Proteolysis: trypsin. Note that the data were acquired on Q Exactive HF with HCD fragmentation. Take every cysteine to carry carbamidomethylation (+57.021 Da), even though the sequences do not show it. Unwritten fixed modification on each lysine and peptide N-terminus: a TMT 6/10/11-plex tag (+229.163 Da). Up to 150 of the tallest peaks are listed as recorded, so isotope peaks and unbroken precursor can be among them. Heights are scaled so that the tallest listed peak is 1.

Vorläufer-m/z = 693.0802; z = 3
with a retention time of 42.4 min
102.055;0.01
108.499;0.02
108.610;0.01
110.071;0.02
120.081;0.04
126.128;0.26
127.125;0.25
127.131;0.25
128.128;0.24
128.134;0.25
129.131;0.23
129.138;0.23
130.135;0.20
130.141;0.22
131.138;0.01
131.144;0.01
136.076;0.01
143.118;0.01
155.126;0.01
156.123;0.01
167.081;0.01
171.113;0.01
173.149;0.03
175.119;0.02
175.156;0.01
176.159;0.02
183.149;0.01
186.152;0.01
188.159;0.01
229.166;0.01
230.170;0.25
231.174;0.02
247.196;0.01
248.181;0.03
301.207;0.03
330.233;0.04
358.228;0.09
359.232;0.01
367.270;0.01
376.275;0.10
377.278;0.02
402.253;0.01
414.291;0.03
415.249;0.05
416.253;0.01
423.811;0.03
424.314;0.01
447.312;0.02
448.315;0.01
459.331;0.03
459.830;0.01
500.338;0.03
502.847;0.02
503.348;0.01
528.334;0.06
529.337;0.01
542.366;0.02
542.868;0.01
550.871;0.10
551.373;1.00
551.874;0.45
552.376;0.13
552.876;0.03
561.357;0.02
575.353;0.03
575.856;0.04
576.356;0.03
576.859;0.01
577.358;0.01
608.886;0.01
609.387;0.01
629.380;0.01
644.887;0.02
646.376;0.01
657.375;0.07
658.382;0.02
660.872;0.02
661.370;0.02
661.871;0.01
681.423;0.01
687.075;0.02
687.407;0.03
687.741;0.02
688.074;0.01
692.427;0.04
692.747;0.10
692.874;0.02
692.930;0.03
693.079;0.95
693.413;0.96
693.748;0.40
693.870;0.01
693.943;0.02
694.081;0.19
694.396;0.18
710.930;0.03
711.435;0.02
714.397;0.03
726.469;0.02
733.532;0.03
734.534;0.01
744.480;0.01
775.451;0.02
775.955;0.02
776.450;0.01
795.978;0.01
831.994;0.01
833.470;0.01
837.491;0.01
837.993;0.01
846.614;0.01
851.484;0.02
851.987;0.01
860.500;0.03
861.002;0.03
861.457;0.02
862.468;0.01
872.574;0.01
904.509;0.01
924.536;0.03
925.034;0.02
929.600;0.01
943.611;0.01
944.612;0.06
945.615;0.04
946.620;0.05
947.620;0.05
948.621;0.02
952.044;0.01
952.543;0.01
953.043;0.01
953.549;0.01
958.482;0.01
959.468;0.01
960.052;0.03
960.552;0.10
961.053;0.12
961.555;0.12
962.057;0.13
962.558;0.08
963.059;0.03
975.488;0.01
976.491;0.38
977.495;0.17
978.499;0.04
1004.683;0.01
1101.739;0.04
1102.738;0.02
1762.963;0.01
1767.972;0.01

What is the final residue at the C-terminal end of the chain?
Lysine, i.e. K.

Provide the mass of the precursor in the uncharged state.
M = (m/z − 1.00728) × 3 = 2076.219 Da.

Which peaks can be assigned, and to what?
376.275 = y1 | 733.532 = y2 | 367.270 = y2^2 | 846.614 = y3 | 423.811 = y3^2 | 459.331 = y4^2 | 1004.683 = y5 | 502.847 = y5^2 | 1101.739 = y6 | 551.373 = y6^2 | 608.886 = y7^2 | 710.930 = y9^2 | 775.451 = y10^2 | 831.994 = y11^2 | 860.500 = y12^2 | 358.228 = b1 | 415.249 = b2 | 528.334 = b3 | 657.375 = b4 | 714.397 = b5 | 861.457 = b6 | 976.491 = b7 | 851.484 = b12^2 | 542.366 = y6-H2O^2 | 958.482 = b7-H2O | 959.468 = b7-NH3 | 330.233 = a1 | 500.338 = a3 | 629.380 = a4 | 833.470 = a6 | 687.075 = precursor-H2O^3 | 693.079 = precursor^3 | 143.118 = int GI-CO | 171.113 = int GI | 726.469 = int PSALK | 102.055 = immonium E | 120.081 = immonium F | 230.170 = whole tag | 126.128 = reporter | 127.125 = reporter | 127.131 = reporter | 128.128 = reporter | 128.134 = reporter | 129.131 = reporter | 129.138 = reporter | 130.135 = reporter | 130.141 = reporter | 131.138 = reporter | 131.144 = reporter | 231.174 = whole tag iso1 | 359.232 = b1 iso1 | 377.278 = y1 iso1 | 416.253 = b2 iso1 | 424.314 = y3^2 iso1 | 459.830 = y4^2 iso1 | 503.348 = y5^2 iso1 | 529.337 = b3 iso1 | 542.868 = y6-H2O^2 iso1 | 551.874 = y6^2 iso1 | 552.376 = y6^2 iso2 | 552.876 = y6^2 iso3 | 609.387 = y7^2 iso1 | 658.382 = b4 iso1 | 687.407 = precursor-H2O^3 iso1 | 687.741 = precursor-H2O^3 iso2 | 688.074 = precursor-H2O^3 iso3 | 693.413 = precursor^3 iso1 | 693.748 = precursor^3 iso2 | 694.081 = precursor^3 iso3 | 711.435 = y9^2 iso1 | 734.534 = y2 iso1 | 775.955 = y10^2 iso1 | 851.987 = b12^2 iso1 | 861.002 = y12^2 iso1 | 862.468 = b6 iso1 | 977.495 = b7 iso1 | 978.499 = b7 iso2 | 1102.738 = y6 iso1

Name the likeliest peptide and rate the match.
  QGIEGFDPSALKK - 99%

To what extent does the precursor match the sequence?
By calculation the m/z is 693.0802, which means an error of 0.0 ppm.

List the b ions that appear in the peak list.
b1, b2, b3, b4, b5, b6, b7 and b12.

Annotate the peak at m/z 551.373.
Ion: y6^2. m/z: 551.373. Corresponds to the last 6 residues (PSALKK), charge 2+.